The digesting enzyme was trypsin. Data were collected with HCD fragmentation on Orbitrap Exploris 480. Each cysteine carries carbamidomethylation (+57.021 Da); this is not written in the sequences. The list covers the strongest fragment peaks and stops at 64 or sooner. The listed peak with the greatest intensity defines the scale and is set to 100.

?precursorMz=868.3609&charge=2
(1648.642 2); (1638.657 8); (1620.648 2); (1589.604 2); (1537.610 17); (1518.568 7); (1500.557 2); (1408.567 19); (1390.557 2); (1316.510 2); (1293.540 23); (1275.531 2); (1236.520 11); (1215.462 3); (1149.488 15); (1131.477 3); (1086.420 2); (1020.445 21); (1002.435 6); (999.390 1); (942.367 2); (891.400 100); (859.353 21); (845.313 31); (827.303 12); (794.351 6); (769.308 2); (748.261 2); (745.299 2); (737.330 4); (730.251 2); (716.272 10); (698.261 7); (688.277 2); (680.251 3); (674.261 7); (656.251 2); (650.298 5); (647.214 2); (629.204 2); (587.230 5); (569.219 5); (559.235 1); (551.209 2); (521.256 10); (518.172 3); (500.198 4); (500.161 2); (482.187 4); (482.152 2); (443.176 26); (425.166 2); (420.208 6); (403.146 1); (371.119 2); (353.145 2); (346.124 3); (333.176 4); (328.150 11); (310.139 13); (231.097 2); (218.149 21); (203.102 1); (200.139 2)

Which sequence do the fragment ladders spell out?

A neutral mass of 1734.707 Da follows from the precursor at m/z 868.3609 with charge 2+.

y series, read from the C-terminus, starting from water plus a proton (19.018):
y2 218.149: +199.131 = a gap that could be A + K
y3 333.176: +115.027 = D
y4 420.208: +87.032 = S
y5 521.256: +101.048 = T
y6 650.298: +129.042 = E
y7 737.330: +87.032 = S
y8 794.351: +57.021 = G
y9 891.400: +97.049 = P
y10 1020.445: +129.045 = E
y11 1149.488: +129.043 = E
y12 1236.520: +87.032 = S
y13 1293.540: +57.020 = G
y14 1408.567: +115.027 = D
y15 1537.610: +129.043 = E
y16 1638.657: +101.047 = T
What is left from the last y ion to MH+: 97.06 = P

b series, N-terminal end first, starting from the mass of a proton (1.007):
b(n) 328.150: +327.143 = an unread stretch
b(n) 443.176: +115.026 = D
b(n) 500.198: +57.022 = G
b(n) 587.230: +87.032 = S
b(n) 716.272: +129.042 = E
b(n) 845.313: +129.041 = E
b(n) 942.367: +97.054 = P
b(n) 999.390: +57.023 = G
b(n) 1086.420: +87.030 = S
b(n) 1215.462: +129.042 = E
b(n) 1316.510: +101.048 = T
b(n) 1518.568: +202.058 = a gap that could be A + M, or D + S
b(n) 1589.604: +71.036 = A
Last b -> MH+ - H2O (whole peptide): 128.10 = K

Calculated mass 1734.707 Da; matched peptide PTEDGSEEPGSETSDAK.

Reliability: almost certain
Peaks accounted for:
  200.139 y2-H2O
  203.102 internal-TE-CO
  218.149 y2
  231.097 internal-TE
  310.139 b3-H2O
  328.150 b3
  333.176 y3
  346.124 internal-TED
  403.146 internal-TEDG
  420.208 y4
  425.166 b4-H2O
  443.176 b4
  482.187 b5-H2O
  500.198 b5
  521.256 y5
  559.235 a6
  569.219 b6-H2O
  587.230 b6
  650.298 y6
  688.277 a7
  698.261 b7-H2O
  716.272 b7
  737.330 y7
  769.308 y15^2
  794.351 y8
  827.303 b8-H2O
  845.313 b8
  859.353 p-H2O^2
  891.400 y9
  942.367 b9
  999.390 b10
  1002.435 y10-H2O
  1020.445 y10
  1086.420 b11
  1131.477 y11-H2O
  1149.488 y11
  1215.462 b12
  1236.520 y12
  1275.531 y13-H2O
  1293.540 y13
  1316.510 b13
  1390.557 y14-H2O
  1408.567 y14
  1500.557 b15-H2O
  1518.568 b15
  1537.610 y15
  1589.604 b16
  1620.648 y16-H2O
  1638.657 y16